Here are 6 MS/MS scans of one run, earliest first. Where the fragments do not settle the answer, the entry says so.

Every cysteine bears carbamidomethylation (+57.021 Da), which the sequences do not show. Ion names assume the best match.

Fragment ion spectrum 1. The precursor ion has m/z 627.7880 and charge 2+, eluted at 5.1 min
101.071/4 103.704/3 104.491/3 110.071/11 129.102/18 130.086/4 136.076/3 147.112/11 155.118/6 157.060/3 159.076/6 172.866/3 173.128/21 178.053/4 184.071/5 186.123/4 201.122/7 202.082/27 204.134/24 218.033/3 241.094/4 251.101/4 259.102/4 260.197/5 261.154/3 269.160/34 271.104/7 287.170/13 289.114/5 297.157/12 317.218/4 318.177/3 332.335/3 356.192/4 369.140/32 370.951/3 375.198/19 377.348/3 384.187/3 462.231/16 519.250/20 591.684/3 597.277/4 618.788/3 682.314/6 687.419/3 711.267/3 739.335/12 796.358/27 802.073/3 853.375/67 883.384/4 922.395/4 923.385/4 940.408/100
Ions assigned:
m/z 147.11: y1 +K
m/z 261.15: y2 +N
m/z 739.34: y7
m/z 853.38: y8 +N
m/z 940.41: y9 +S
m/z 201.12: b2 +SI
m/z 129.10: y1-H2O
m/z 130.09: y1-NH3
m/z 922.40: y9-H2O
m/z 923.39: y9-NH3
m/z 297.16: b3-H2O
m/z 384.19: b4-H2O
m/z 173.13: a2
m/z 287.17: a3
m/z 618.79: p-H2O 2+
m/z 184.07: int NS-H2O
m/z 202.08: int NS
m/z 241.09: int GSN-H2O
m/z 259.10: int GSN
m/z 136.08: Imm-Y
Peptide call: SINSNNGYGSNK
Confidence in the match: 90%
Calculated mass: 1253.5636 Da
Taxon: Dictyostelium discoideum

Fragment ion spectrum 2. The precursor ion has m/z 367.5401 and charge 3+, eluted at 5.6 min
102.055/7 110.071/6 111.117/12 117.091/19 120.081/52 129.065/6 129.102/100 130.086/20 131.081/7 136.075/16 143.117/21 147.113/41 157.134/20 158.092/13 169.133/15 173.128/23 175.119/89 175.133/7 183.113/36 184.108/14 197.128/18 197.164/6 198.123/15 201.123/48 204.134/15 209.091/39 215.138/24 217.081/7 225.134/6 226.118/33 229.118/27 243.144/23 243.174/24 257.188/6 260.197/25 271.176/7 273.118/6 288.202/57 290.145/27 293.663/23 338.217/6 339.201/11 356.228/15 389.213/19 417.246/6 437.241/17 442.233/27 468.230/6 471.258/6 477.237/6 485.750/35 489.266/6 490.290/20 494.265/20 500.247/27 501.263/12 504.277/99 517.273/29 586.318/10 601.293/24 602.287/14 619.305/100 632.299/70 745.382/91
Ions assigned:
m/z 175.12: y1 +R
m/z 290.15: y2 +D
m/z 389.21: y3 +V
m/z 517.27: y4 +Q
m/z 632.30: y5 +D
m/z 745.38: y6 +L
m/z 437.24: y7 2+ +K
m/z 494.27: y8 2+ +N
m/z 356.23: b3 +INK
m/z 158.09: y1-NH3
m/z 273.12: y2-NH3
m/z 500.25: y4-NH3
m/z 485.75: y8-NH3 2+
m/z 338.22: b3-H2O
m/z 339.20: b3-NH3
m/z 471.26: int NKLD
Peptide call: INKLDQVDR
Confidence in the match: 99%
Calculated mass: 1099.5986 Da
Taxon: Dictyostelium discoideum

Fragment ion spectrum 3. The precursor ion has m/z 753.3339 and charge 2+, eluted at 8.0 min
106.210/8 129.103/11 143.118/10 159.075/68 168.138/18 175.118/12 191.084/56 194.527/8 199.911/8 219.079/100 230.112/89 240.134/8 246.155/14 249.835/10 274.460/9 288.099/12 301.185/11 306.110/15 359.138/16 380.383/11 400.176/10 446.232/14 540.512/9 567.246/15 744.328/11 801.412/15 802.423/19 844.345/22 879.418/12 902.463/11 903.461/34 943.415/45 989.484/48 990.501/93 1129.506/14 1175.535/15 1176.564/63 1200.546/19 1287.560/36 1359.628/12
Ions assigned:
m/z 567.25: y5
m/z 844.35: y7 +NY
m/z 943.42: y8 +V
m/z 1129.51: y10 +SV
m/z 1200.55: y11 +A
m/z 1287.56: y12 +S
m/z 219.08: b2 +M[Oxidation]A
m/z 306.11: b3 +S
m/z 129.10: y1-H2O
m/z 879.42: y8-CH4SO
m/z 288.10: b3-H2O
m/z 359.14: b4-H2O
m/z 191.08: a2
m/z 744.33: p-H2O 2+
m/z 230.11: int ASA
Peptide call: M[Oxidation]ASASVVNYGM[Oxidation]SEK
Confidence in the match: 90%
Calculated mass: 1504.6538 Da
Taxon: Dictyostelium discoideum

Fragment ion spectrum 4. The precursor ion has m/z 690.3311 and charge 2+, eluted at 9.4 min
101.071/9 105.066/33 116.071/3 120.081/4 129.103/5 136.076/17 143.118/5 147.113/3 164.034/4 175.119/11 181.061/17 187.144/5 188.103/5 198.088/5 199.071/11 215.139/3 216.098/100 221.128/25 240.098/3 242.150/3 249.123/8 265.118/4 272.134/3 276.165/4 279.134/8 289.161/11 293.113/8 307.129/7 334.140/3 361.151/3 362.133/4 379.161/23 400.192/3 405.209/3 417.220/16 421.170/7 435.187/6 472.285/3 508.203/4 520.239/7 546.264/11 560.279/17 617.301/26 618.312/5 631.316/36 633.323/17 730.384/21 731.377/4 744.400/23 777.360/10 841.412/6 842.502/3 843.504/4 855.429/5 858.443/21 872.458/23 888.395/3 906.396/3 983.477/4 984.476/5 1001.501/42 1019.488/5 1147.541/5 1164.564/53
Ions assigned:
m/z 147.11: y1 +K
m/z 1001.50: y9
m/z 1164.56: y10 +Y
m/z 216.10: b2 +NT
m/z 379.16: b3 +Y
m/z 129.10: y1-H2O
m/z 983.48: y9-H2O
m/z 984.48: y9-NH3
m/z 1147.54: y10-NH3
m/z 198.09: b2-H2O
m/z 199.07: b2-NH3
m/z 361.15: b3-H2O
m/z 362.13: b3-NH3
m/z 188.10: a2
m/z 120.08: Imm-F
m/z 136.08: Imm-Y
Peptide call: NTYLFSATM[Oxidation]TSK
Confidence in the match: 45%

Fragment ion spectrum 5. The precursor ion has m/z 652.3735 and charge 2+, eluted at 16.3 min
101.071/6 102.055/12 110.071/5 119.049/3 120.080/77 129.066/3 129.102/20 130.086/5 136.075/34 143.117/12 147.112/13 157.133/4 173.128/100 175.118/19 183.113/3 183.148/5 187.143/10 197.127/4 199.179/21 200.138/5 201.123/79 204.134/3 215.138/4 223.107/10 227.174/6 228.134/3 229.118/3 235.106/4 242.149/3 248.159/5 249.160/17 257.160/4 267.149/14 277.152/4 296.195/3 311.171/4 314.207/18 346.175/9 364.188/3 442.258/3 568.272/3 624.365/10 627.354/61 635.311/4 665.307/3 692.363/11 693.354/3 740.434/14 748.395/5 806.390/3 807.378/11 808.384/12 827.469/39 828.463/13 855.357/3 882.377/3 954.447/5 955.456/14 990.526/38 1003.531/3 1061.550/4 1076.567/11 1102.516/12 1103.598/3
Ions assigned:
m/z 175.12: y1 +R
m/z 627.35: y5
m/z 740.43: y6 +L
m/z 827.47: y7 +S
m/z 990.53: y8 +Y
m/z 201.12: b2 +SL
m/z 314.21: b3 +L
m/z 183.11: b2-H2O
m/z 296.20: b3-H2O
m/z 173.13: a2
m/z 199.18: int LL-CO
m/z 227.17: int LL
m/z 242.15: int LQ
m/z 249.16: int LY-CO
m/z 277.15: int LY
m/z 346.18: int LYS-H2O
m/z 364.19: int LYS
m/z 101.07: Imm-Q
m/z 136.08: Imm-Y
Peptide call: SLLYSLPLQNR
Confidence in the match: 85%
Calculated mass: 1302.7296 Da
Taxon: Dictyostelium discoideum

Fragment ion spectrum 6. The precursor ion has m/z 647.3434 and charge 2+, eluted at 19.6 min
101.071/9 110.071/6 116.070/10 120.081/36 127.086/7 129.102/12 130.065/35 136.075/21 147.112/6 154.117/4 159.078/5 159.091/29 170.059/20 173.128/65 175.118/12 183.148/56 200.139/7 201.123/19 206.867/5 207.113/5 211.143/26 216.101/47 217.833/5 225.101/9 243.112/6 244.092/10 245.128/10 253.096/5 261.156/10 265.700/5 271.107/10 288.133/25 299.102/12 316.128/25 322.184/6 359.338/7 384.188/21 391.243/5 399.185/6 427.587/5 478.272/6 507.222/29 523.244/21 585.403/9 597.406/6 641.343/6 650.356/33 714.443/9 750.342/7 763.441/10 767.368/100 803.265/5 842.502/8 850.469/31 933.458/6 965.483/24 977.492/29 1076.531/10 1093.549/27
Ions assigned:
m/z 175.12: y1 +R
m/z 322.18: y2 +F
m/z 650.36: y5 +SQL
m/z 763.44: y6 +I
m/z 850.47: y7 +S
m/z 965.48: y8 +D
m/z 1093.55: y9 +Q
m/z 201.12: b2 +SI
m/z 1076.53: y9-NH3
m/z 173.13: a2
m/z 101.07: Imm-Q
m/z 120.08: Imm-F
Peptide call: SIQDSISQLFR
Confidence in the match: 95%
Calculated mass: 1292.6725 Da
Taxon: Dictyostelium discoideum

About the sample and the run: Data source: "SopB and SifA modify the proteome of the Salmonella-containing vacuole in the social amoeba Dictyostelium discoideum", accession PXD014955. The study covers Dictyostelium discoideum and Salmonella enterica subsp. enterica serovar Typhimurium str. 14028S. Recorded for this sample: fraction: gel slice 3. Digestion: trypsin. How were the spectra acquired? On Q Exactive, using HCD.